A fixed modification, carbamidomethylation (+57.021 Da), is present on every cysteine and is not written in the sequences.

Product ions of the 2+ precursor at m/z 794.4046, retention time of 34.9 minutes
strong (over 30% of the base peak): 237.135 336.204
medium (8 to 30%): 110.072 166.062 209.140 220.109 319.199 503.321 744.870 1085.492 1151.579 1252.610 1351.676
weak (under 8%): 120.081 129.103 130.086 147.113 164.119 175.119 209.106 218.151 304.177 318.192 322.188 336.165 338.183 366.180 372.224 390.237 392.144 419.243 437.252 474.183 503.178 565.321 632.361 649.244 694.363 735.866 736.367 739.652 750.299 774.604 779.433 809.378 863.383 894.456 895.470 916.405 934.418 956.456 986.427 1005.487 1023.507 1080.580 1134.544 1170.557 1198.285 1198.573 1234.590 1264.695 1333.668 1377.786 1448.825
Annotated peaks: y1 +K = 147.113 | y2 +A = 218.151 | y3 +T = 319.199 | y4 +A = 390.237 | y5 +L = 503.321 | y6 +E = 632.361 | y7 +F = 779.433 | y8 +D = 894.456 | y9 +E = 1023.507 | y11 +TQ = 1252.610 | y12 +V = 1351.676 | y13(2+) +H = 744.870 | b2 +VH = 237.135 | b3 +V = 336.204 | b4 +T = 437.252 | b6 +QE = 694.363 | b7 +D = 809.378 | b8 +F = 956.456 | b9 +E = 1085.492 | b10 +L = 1198.573 | y1-H2O = 129.103 | y1-NH3 = 130.086 | y4-H2O = 372.224 | y9-H2O = 1005.487 | y10-NH3 = 1134.544 | y11-H2O = 1234.590 | y12-H2O = 1333.668 | y13-H2O(2+) = 735.866 | y13-NH3(2+) = 736.367 | b3-H2O = 318.192 | b4-H2O = 419.243 | a2 = 209.140 | int. HVT = 338.183 | int. EDF = 392.144 | int. TQED = 474.183 | immonium H = 110.072 | immonium F = 120.081
Call: VHVTQEDFELATAK, probability 99%
Molecular formula: C70H110N18O24 | Share of listed intensity explained: 75% | Bonds covered: 13 of 13 | From protein: 26S proteasome regulatory subunit 8 homolog (FUG_LOCUS55199, A0A2H3GD54) | Location: 359-372 | Organism: Gibberella zeae | Precursor neutral mass: 1586.795 Da | Stretches of unproven order: none

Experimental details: Sample species: Fusarium graminearum. Sample details: extract: stress granule-enriched fraction. Cleavage enzyme: trypsin. MS used: Q Exactive.